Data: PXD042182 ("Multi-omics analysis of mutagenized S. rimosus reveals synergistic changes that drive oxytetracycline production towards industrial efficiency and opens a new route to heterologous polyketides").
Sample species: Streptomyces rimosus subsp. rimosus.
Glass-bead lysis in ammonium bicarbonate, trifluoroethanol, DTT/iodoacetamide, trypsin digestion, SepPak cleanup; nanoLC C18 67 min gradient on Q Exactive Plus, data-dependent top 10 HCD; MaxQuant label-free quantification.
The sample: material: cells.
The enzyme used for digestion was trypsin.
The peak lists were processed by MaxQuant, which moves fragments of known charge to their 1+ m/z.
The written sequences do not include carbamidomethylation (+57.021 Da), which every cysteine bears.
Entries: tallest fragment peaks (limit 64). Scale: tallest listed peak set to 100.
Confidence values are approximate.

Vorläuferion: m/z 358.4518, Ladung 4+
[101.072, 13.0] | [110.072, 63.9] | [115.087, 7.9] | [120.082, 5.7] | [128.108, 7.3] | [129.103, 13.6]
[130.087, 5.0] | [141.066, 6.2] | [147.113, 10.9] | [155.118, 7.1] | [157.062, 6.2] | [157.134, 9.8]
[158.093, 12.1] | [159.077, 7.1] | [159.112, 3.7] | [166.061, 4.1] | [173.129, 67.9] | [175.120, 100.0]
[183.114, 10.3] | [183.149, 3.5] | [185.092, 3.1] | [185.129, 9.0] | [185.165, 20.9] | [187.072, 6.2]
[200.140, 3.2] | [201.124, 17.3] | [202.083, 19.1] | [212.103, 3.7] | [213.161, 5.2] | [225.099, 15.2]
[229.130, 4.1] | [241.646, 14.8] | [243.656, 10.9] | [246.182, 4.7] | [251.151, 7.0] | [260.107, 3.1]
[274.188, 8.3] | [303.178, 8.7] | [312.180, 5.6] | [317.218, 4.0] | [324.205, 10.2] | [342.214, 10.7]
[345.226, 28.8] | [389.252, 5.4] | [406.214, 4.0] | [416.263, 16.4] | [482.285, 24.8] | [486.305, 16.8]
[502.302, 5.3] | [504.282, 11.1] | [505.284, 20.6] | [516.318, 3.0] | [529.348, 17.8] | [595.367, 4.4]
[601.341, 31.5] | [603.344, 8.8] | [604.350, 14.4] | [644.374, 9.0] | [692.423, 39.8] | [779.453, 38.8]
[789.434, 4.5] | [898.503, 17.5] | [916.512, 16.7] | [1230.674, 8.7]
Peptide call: TVSNLHSPLHAVR
Probability correct: 99%
Monoisotopic mass: 1429.7790 Da
Share of listed intensity explained: 57%
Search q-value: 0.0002
Protein: DUF885 domain-containing protein (SRIMR7_37235, A0ABY3ZEA7)
Species: Streptomyces rimosus
Neutral mass: 1429.778 Da
Ions assigned:
[101.072, 13.0] [?] | [110.072, 63.9] [immonium H] | [115.087, 7.9] [?] | [120.082, 5.7] [?] | [128.108, 7.3] [?] | [129.103, 13.6] [?]
[130.087, 5.0] [?] | [141.066, 6.2] [?] | [147.113, 10.9] [?] | [155.118, 7.1] [?] | [157.062, 6.2] [?] | [157.134, 9.8] [?]
[158.093, 12.1] [y1-NH3] | [159.077, 7.1] [?] | [159.112, 3.7] [?] | [166.061, 4.1] [?] | [173.129, 67.9] [a2] | [175.120, 100.0] [y1]
[183.114, 10.3] [b2-H2O] | [183.149, 3.5] [?] | [185.092, 3.1] [internal SP] | [185.129, 9.0] [?] | [185.165, 20.9] [?] | [187.072, 6.2] [?]
[200.140, 3.2] [?] | [201.124, 17.3] [b2] | [202.083, 19.1] [internal SN] | [212.103, 3.7] [?] | [213.161, 5.2] [?] | [225.099, 15.2] [internal HS]
[229.130, 4.1] [?] | [241.646, 14.8] [y4^2] | [243.656, 10.9] [?] | [246.182, 4.7] [?] | [251.151, 7.0] [internal LH] | [260.107, 3.1] [?]
[274.188, 8.3] [y2] | [303.178, 8.7] [?] | [312.180, 5.6] [?] | [317.218, 4.0] [?] | [324.205, 10.2] [?] | [342.214, 10.7] [?]
[345.226, 28.8] [y3] | [389.252, 5.4] [?] | [406.214, 4.0] [?] | [416.263, 16.4] [?] | [482.285, 24.8] [y4] | [486.305, 16.8] [?]
[502.302, 5.3] [?] | [504.282, 11.1] [?] | [505.284, 20.6] [?] | [516.318, 3.0] [?] | [529.348, 17.8] [?] | [595.367, 4.4] [y5]
[601.341, 31.5] [?] | [603.344, 8.8] [?] | [604.350, 14.4] [?] | [644.374, 9.0] [?] | [692.423, 39.8] [y6] | [779.453, 38.8] [y7]
[789.434, 4.5] [?] | [898.503, 17.5] [y8-H2O] | [916.512, 16.7] [y8] | [1230.674, 8.7] [y11]